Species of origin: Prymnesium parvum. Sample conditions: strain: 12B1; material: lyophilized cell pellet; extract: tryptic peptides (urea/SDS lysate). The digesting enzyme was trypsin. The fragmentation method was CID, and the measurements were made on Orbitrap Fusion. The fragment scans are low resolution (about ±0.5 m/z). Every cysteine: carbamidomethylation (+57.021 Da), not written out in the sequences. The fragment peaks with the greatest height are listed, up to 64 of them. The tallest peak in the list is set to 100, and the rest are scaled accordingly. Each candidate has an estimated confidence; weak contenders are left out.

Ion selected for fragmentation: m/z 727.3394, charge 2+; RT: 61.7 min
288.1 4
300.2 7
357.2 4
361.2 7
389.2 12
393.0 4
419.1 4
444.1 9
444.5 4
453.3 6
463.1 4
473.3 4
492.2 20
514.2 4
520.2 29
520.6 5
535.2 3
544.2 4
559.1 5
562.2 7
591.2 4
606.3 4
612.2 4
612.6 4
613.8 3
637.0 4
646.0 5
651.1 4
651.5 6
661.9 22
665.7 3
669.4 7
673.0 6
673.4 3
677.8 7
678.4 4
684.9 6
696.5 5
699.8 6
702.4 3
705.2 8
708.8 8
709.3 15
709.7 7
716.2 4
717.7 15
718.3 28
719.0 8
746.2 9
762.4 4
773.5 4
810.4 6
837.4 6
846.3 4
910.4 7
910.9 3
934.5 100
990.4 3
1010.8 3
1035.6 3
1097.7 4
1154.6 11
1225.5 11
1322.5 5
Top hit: MPAGYPSVTMQGSK (0.99)
Mods: none
Monoisotopic mass: 1452.6741 Da
Bonds covered: 7 of 13
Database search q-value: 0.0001
Neutral mass: 1452.664 Da
Annotation:
837.4,y8
934.5,y9
1154.6,y11
1225.5,y12
1322.5,y13
661.9,y13++
300.2,b3
357.2,b4
520.2,b5
1035.6,b10
492.2,a5
718.3,precursor-H2O++